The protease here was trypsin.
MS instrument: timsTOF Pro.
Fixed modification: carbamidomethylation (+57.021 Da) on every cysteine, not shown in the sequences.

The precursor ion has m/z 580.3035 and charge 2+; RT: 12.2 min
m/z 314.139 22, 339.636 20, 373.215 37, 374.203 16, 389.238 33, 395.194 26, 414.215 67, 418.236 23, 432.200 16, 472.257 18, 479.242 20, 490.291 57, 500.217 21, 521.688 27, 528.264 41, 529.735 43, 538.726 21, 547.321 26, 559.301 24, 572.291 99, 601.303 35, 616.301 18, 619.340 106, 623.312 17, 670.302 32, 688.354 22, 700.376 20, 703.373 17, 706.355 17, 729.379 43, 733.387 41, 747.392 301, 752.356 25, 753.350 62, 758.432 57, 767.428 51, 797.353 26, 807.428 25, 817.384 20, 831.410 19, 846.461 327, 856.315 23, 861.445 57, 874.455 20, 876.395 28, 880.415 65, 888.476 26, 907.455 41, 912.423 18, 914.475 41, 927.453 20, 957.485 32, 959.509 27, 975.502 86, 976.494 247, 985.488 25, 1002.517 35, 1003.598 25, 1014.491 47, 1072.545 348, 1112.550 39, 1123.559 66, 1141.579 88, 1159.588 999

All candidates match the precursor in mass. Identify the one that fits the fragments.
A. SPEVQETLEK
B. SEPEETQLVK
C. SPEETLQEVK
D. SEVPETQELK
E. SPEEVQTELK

A
Matched b and y ions stand at 10 for A, 4 for B, 4 for C, 5 for D and 7 for E.

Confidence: fairly confident, 90%
Ions assigned: 1159.588: parent; 1072.545: y9; 846.461: y7; 747.392: y6; 619.340: y5; 975.502: y8; 753.350: b7-H2O; 490.291: y4; 729.379: y6-H2O; 528.264: y9-NH3++; 389.238: y3; 957.485: y8-H2O; 670.302: b6; 395.194: b4-H2O; 314.139: b3; 479.242: y8-H2O++; 374.203: y6++